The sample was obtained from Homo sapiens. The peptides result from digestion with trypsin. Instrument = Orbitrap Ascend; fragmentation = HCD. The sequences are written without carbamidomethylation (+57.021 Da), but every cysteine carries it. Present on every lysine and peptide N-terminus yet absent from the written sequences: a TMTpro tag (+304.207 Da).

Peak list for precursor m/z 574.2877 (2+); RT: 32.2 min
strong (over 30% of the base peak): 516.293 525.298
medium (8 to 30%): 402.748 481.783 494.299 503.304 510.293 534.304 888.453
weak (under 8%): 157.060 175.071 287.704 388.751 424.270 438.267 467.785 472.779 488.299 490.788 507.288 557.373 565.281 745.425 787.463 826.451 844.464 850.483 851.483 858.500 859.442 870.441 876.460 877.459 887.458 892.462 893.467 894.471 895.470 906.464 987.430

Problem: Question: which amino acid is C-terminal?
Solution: Serine, symbol S.

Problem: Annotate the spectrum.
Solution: 175.071 y2-98, 402.748 b4(2+), 438.267 b5(2+), 472.779 b6-98(2+), 525.298 parent-98(2+), 557.373 b2-17, 565.281 parent-18(2+), 787.463 b4-17, 858.500 b5-17

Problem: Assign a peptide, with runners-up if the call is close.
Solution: LRTEAS[Phospho]S (90%)

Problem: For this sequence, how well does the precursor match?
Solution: theoretical_mz=574.2876; error=+0.2 ppm.

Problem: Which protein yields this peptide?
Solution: Hexokinase-1 (HK1, P19367), residues 911 to 917.